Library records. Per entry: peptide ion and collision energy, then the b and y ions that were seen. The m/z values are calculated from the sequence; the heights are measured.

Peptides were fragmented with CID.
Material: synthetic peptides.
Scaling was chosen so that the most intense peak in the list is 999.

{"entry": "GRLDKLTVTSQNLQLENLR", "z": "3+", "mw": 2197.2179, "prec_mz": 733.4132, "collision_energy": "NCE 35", "ms2": [
  {"Mz": 214.130, "int": 33, "assignment": "b2"},
  {"Mz": 288.203, "int": 187, "assignment": "y2"},
  {"Mz": 327.214, "int": 77, "assignment": "b3"},
  {"Mz": 342.214, "int": 296, "assignment": "b6^2"},
  {"Mz": 386.719, "int": 55, "assignment": "y6^2"},
  {"Mz": 392.737, "int": 77, "assignment": "b7^2"},
  {"Mz": 402.246, "int": 220, "assignment": "y3"},
  {"Mz": 442.241, "int": 626, "assignment": "b4"},
  {"Mz": 443.261, "int": 176, "assignment": "y7^2"},
  {"Mz": 492.795, "int": 88, "assignment": "b9^2"},
  {"Mz": 500.283, "int": 66, "assignment": "y8^2"},
  {"Mz": 531.289, "int": 582, "assignment": "y4"},
  {"Mz": 536.311, "int": 121, "assignment": "b10^2"},
  {"Mz": 564.312, "int": 132, "assignment": "y9^2"},
  {"Mz": 570.336, "int": 176, "assignment": "b5"},
  {"Mz": 600.341, "int": 439, "assignment": "b11^2"},
  {"Mz": 607.828, "int": 88, "assignment": "y10^2"},
  {"Mz": 644.373, "int": 966, "assignment": "y5"},
  {"Mz": 657.362, "int": 527, "assignment": "b12^2"},
  {"Mz": 658.352, "int": 209, "assignment": "y11^2"},
  {"Mz": 683.420, "int": 307, "assignment": "b6"},
  {"Mz": 707.886, "int": 132, "assignment": "y12^2"},
  {"Mz": 713.904, "int": 746, "assignment": "b13^2"},
  {"Mz": 758.410, "int": 55, "assignment": "y13^2"},
  {"Mz": 772.431, "int": 999, "assignment": "y6"},
  {"Mz": 777.934, "int": 406, "assignment": "b14^2"},
  {"Mz": 784.468, "int": 143, "assignment": "b7"},
  {"Mz": 834.476, "int": 472, "assignment": "b15^2"},
  {"Mz": 878.999, "int": 252, "assignment": "y15^2"},
  {"Mz": 883.536, "int": 505, "assignment": "b8"},
  {"Mz": 885.515, "int": 736, "assignment": "y7"},
  {"Mz": 898.997, "int": 483, "assignment": "b16^2"},
  {"Mz": 936.513, "int": 132, "assignment": "y16^2"},
  {"Mz": 956.018, "int": 340, "assignment": "b17^2"},
  {"Mz": 984.584, "int": 198, "assignment": "b9"},
  {"Mz": 993.055, "int": 143, "assignment": "y17^2"},
  {"Mz": 999.558, "int": 615, "assignment": "y8"},
  {"Mz": 1012.560, "int": 417, "assignment": "b18^2"},
  {"Mz": 1071.105, "int": 22, "assignment": "y18^2"},
  {"Mz": 1071.616, "int": 55, "assignment": "b10"},
  {"Mz": 1127.617, "int": 176, "assignment": "y9"},
  {"Mz": 1199.674, "int": 143, "assignment": "b11"},
  {"Mz": 1214.649, "int": 187, "assignment": "y10"},
  {"Mz": 1313.717, "int": 22, "assignment": "b12"},
  {"Mz": 1315.696, "int": 154, "assignment": "y11"},
  {"Mz": 1414.765, "int": 22, "assignment": "y12"},
  {"Mz": 1426.801, "int": 22, "assignment": "b13"}
]}

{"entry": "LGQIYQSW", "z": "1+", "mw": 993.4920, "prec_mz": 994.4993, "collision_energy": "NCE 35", "ms2": [
  {"Mz": 292.129, "int": 90, "assignment": "y2"},
  {"Mz": 299.171, "int": 80, "assignment": "b3"},
  {"Mz": 412.255, "int": 90, "assignment": "b4"},
  {"Mz": 420.188, "int": 80, "assignment": "y3"},
  {"Mz": 575.319, "int": 410, "assignment": "b5"},
  {"Mz": 583.251, "int": 310, "assignment": "y4"},
  {"Mz": 696.335, "int": 110, "assignment": "y5"},
  {"Mz": 703.377, "int": 999, "assignment": "b6"},
  {"Mz": 790.409, "int": 799, "assignment": "b7"},
  {"Mz": 824.394, "int": 70, "assignment": "y6"},
  {"Mz": 881.415, "int": 20, "assignment": "y7"}
]}

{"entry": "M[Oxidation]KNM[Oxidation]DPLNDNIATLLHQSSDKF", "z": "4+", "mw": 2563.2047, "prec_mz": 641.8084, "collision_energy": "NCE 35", "ms2": [
  {"Mz": 294.181, "int": 40, "assignment": "y2"},
  {"Mz": 326.625, "int": 100, "assignment": "b5^2"},
  {"Mz": 375.151, "int": 60, "assignment": "b6^2"},
  {"Mz": 390.181, "int": 10, "assignment": "b3"},
  {"Mz": 409.208, "int": 20, "assignment": "y3"},
  {"Mz": 424.698, "int": 20, "assignment": "y7^2"},
  {"Mz": 431.694, "int": 160, "assignment": "b7^2"},
  {"Mz": 481.241, "int": 40, "assignment": "y8^2"},
  {"Mz": 488.715, "int": 70, "assignment": "b8^2"},
  {"Mz": 537.216, "int": 60, "assignment": "b4"},
  {"Mz": 546.228, "int": 70, "assignment": "b9^2"},
  {"Mz": 568.285, "int": 60, "assignment": "y15^3"},
  {"Mz": 583.272, "int": 20, "assignment": "y5"},
  {"Mz": 588.306, "int": 130, "assignment": "y10^2"},
  {"Mz": 603.250, "int": 70, "assignment": "b10^2"},
  {"Mz": 605.979, "int": 20, "assignment": "y16^3"},
  {"Mz": 618.634, "int": 30, "assignment": "b16^3"},
  {"Mz": 623.825, "int": 390, "assignment": "y11^2"},
  {"Mz": 652.243, "int": 140, "assignment": "b5"},
  {"Mz": 659.792, "int": 160, "assignment": "b11^2"},
  {"Mz": 661.320, "int": 50, "assignment": "b17^3"},
  {"Mz": 676.673, "int": 30, "assignment": "y18^3"},
  {"Mz": 680.367, "int": 140, "assignment": "y12^2"},
  {"Mz": 695.310, "int": 20, "assignment": "b12^2"},
  {"Mz": 711.331, "int": 20, "assignment": "y6"},
  {"Mz": 725.684, "int": 10, "assignment": "y19^3"},
  {"Mz": 737.388, "int": 160, "assignment": "y13^2"},
  {"Mz": 745.834, "int": 10, "assignment": "b13^2"},
  {"Mz": 749.296, "int": 20, "assignment": "b6"},
  {"Mz": 757.684, "int": 20, "assignment": "b20^3"},
  {"Mz": 763.699, "int": 40, "assignment": "y20^3"},
  {"Mz": 794.902, "int": 280, "assignment": "y14^2"},
  {"Mz": 800.383, "int": 40, "assignment": "b21^3"},
  {"Mz": 802.376, "int": 20, "assignment": "b14^2"},
  {"Mz": 806.397, "int": 30, "assignment": "y21^3"},
  {"Mz": 848.390, "int": 30, "assignment": "y7"},
  {"Mz": 851.923, "int": 999, "assignment": "y15^2"},
  {"Mz": 862.380, "int": 60, "assignment": "b7"},
  {"Mz": 908.465, "int": 70, "assignment": "y16^2"},
  {"Mz": 956.992, "int": 250, "assignment": "y17^2"}
]}

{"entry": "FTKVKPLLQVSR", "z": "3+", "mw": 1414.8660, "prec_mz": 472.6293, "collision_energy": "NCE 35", "ms2": [
  {"Mz": 175.119, "int": 50, "assignment": "y1"},
  {"Mz": 245.143, "int": 60, "assignment": "y4^2"},
  {"Mz": 249.123, "int": 190, "assignment": "b2"},
  {"Mz": 262.151, "int": 120, "assignment": "y2"},
  {"Mz": 301.685, "int": 50, "assignment": "y5^2"},
  {"Mz": 302.694, "int": 40, "assignment": "b5^2"},
  {"Mz": 351.221, "int": 30, "assignment": "b6^2"},
  {"Mz": 358.227, "int": 60, "assignment": "y6^2"},
  {"Mz": 361.219, "int": 420, "assignment": "y3"},
  {"Mz": 377.218, "int": 60, "assignment": "b3"},
  {"Mz": 406.753, "int": 529, "assignment": "y7^2"},
  {"Mz": 407.763, "int": 170, "assignment": "b7^2"},
  {"Mz": 464.305, "int": 330, "assignment": "b8^2"},
  {"Mz": 476.287, "int": 60, "assignment": "b4"},
  {"Mz": 489.278, "int": 629, "assignment": "y4"},
  {"Mz": 520.335, "int": 509, "assignment": "y9^2"},
  {"Mz": 528.334, "int": 260, "assignment": "b9^2"},
  {"Mz": 577.868, "int": 190, "assignment": "b10^2"},
  {"Mz": 584.382, "int": 999, "assignment": "y10^2"},
  {"Mz": 602.362, "int": 390, "assignment": "y5"},
  {"Mz": 604.382, "int": 110, "assignment": "b5"},
  {"Mz": 621.384, "int": 50, "assignment": "b11^2"},
  {"Mz": 634.906, "int": 639, "assignment": "y11^2"},
  {"Mz": 701.434, "int": 10, "assignment": "b6"},
  {"Mz": 715.446, "int": 90, "assignment": "y6"},
  {"Mz": 812.499, "int": 549, "assignment": "y7"},
  {"Mz": 814.519, "int": 90, "assignment": "b7"},
  {"Mz": 927.603, "int": 30, "assignment": "b8"},
  {"Mz": 940.594, "int": 40, "assignment": "y8"},
  {"Mz": 1039.662, "int": 20, "assignment": "y9"}
]}

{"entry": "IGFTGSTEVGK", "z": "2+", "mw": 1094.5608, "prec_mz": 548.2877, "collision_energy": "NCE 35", "ms2": [
  {"Mz": 171.113, "int": 40, "assignment": "b2"},
  {"Mz": 204.134, "int": 110, "assignment": "y2"},
  {"Mz": 303.203, "int": 90, "assignment": "y3"},
  {"Mz": 318.181, "int": 140, "assignment": "b3"},
  {"Mz": 389.701, "int": 10, "assignment": "y8^2"},
  {"Mz": 419.229, "int": 230, "assignment": "b4"},
  {"Mz": 432.245, "int": 50, "assignment": "y4"},
  {"Mz": 463.235, "int": 689, "assignment": "y9^2"},
  {"Mz": 476.250, "int": 70, "assignment": "b5"},
  {"Mz": 491.746, "int": 10, "assignment": "y10^2"},
  {"Mz": 533.293, "int": 100, "assignment": "y5"},
  {"Mz": 563.282, "int": 10, "assignment": "b6"},
  {"Mz": 620.325, "int": 210, "assignment": "y6"},
  {"Mz": 664.330, "int": 10, "assignment": "b7"},
  {"Mz": 677.346, "int": 999, "assignment": "y7"},
  {"Mz": 778.394, "int": 789, "assignment": "y8"},
  {"Mz": 793.373, "int": 40, "assignment": "b8"},
  {"Mz": 892.441, "int": 150, "assignment": "b9"},
  {"Mz": 925.463, "int": 290, "assignment": "y9"},
  {"Mz": 949.463, "int": 20, "assignment": "b10"},
  {"Mz": 982.484, "int": 400, "assignment": "y10"}
]}

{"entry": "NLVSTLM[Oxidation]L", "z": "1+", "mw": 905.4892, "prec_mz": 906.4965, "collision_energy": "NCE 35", "ms2": [
  {"Mz": 279.137, "int": 90, "assignment": "y2"},
  {"Mz": 327.203, "int": 60, "assignment": "b3"},
  {"Mz": 392.221, "int": 160, "assignment": "y3"},
  {"Mz": 414.235, "int": 40, "assignment": "b4"},
  {"Mz": 493.269, "int": 220, "assignment": "y4"},
  {"Mz": 515.282, "int": 70, "assignment": "b5"},
  {"Mz": 580.301, "int": 779, "assignment": "y5"},
  {"Mz": 628.366, "int": 659, "assignment": "b6"},
  {"Mz": 679.370, "int": 290, "assignment": "y6"},
  {"Mz": 775.402, "int": 999, "assignment": "b7"},
  {"Mz": 792.454, "int": 70, "assignment": "y7"}
]}

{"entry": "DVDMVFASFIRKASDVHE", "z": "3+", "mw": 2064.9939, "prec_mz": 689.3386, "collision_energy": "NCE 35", "ms2": [
  {"Mz": 215.103, "int": 30, "assignment": "b2"},
  {"Mz": 285.119, "int": 20, "assignment": "y2"},
  {"Mz": 330.130, "int": 120, "assignment": "b3"},
  {"Mz": 384.188, "int": 110, "assignment": "y3"},
  {"Mz": 461.170, "int": 60, "assignment": "b4"},
  {"Mz": 527.786, "int": 20, "assignment": "y9^2"},
  {"Mz": 560.238, "int": 60, "assignment": "b5"},
  {"Mz": 586.247, "int": 20, "assignment": "y5"},
  {"Mz": 601.320, "int": 40, "assignment": "y10^2"},
  {"Mz": 641.318, "int": 50, "assignment": "b11^2"},
  {"Mz": 644.836, "int": 100, "assignment": "y11^2"},
  {"Mz": 657.284, "int": 30, "assignment": "y6"},
  {"Mz": 680.354, "int": 50, "assignment": "y12^2"},
  {"Mz": 707.307, "int": 10, "assignment": "b6"},
  {"Mz": 740.884, "int": 20, "assignment": "b13^2"},
  {"Mz": 753.889, "int": 749, "assignment": "y13^2"},
  {"Mz": 778.344, "int": 20, "assignment": "b7"},
  {"Mz": 784.401, "int": 10, "assignment": "b14^2"},
  {"Mz": 785.379, "int": 20, "assignment": "y7"},
  {"Mz": 803.423, "int": 460, "assignment": "y14^2"},
  {"Mz": 841.914, "int": 390, "assignment": "b15^2"},
  {"Mz": 868.943, "int": 220, "assignment": "y15^2"},
  {"Mz": 891.448, "int": 20, "assignment": "b16^2"},
  {"Mz": 926.457, "int": 999, "assignment": "y16^2"},
  {"Mz": 959.978, "int": 80, "assignment": "b17^2"}
]}

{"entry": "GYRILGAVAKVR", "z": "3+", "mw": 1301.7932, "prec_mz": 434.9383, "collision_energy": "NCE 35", "ms2": [
  {"Mz": 175.119, "int": 110, "assignment": "y1"},
  {"Mz": 201.645, "int": 30, "assignment": "y3^2"},
  {"Mz": 237.163, "int": 150, "assignment": "y4^2"},
  {"Mz": 274.187, "int": 190, "assignment": "y2"},
  {"Mz": 286.698, "int": 210, "assignment": "y5^2"},
  {"Mz": 302.184, "int": 10, "assignment": "b5^2"},
  {"Mz": 322.216, "int": 80, "assignment": "y6^2"},
  {"Mz": 330.695, "int": 20, "assignment": "b6^2"},
  {"Mz": 350.727, "int": 120, "assignment": "y7^2"},
  {"Mz": 366.214, "int": 70, "assignment": "b7^2"},
  {"Mz": 377.193, "int": 50, "assignment": "b3"},
  {"Mz": 402.282, "int": 559, "assignment": "y3"},
  {"Mz": 407.269, "int": 60, "assignment": "y8^2"},
  {"Mz": 415.748, "int": 60, "assignment": "b8^2"},
  {"Mz": 451.266, "int": 10, "assignment": "b9^2"},
  {"Mz": 463.811, "int": 30, "assignment": "y9^2"},
  {"Mz": 473.319, "int": 999, "assignment": "y4"},
  {"Mz": 490.277, "int": 50, "assignment": "b4"},
  {"Mz": 515.314, "int": 10, "assignment": "b10^2"},
  {"Mz": 541.861, "int": 40, "assignment": "y10^2"},
  {"Mz": 564.848, "int": 50, "assignment": "b11^2"},
  {"Mz": 572.388, "int": 190, "assignment": "y5"},
  {"Mz": 603.361, "int": 100, "assignment": "b5"},
  {"Mz": 623.393, "int": 10, "assignment": "y11^2"},
  {"Mz": 643.425, "int": 60, "assignment": "y6"},
  {"Mz": 660.383, "int": 100, "assignment": "b6"},
  {"Mz": 700.446, "int": 100, "assignment": "y7"},
  {"Mz": 731.420, "int": 509, "assignment": "b7"},
  {"Mz": 830.488, "int": 130, "assignment": "b8"},
  {"Mz": 901.525, "int": 50, "assignment": "b9"}
]}

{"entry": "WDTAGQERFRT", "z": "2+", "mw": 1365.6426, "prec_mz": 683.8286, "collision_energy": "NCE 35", "ms2": [
  {"Mz": 302.114, "int": 10, "assignment": "b2"},
  {"Mz": 403.161, "int": 10, "assignment": "b3"},
  {"Mz": 418.722, "int": 10, "assignment": "y6^2"},
  {"Mz": 423.235, "int": 20, "assignment": "y3"},
  {"Mz": 447.233, "int": 10, "assignment": "y7^2"},
  {"Mz": 474.198, "int": 60, "assignment": "b4"},
  {"Mz": 482.752, "int": 210, "assignment": "y8^2"},
  {"Mz": 533.275, "int": 999, "assignment": "y9^2"},
  {"Mz": 579.336, "int": 30, "assignment": "y4"},
  {"Mz": 590.789, "int": 10, "assignment": "y10^2"},
  {"Mz": 624.299, "int": 120, "assignment": "b10^2"},
  {"Mz": 788.321, "int": 10, "assignment": "b7"},
  {"Mz": 944.422, "int": 20, "assignment": "b8"}
]}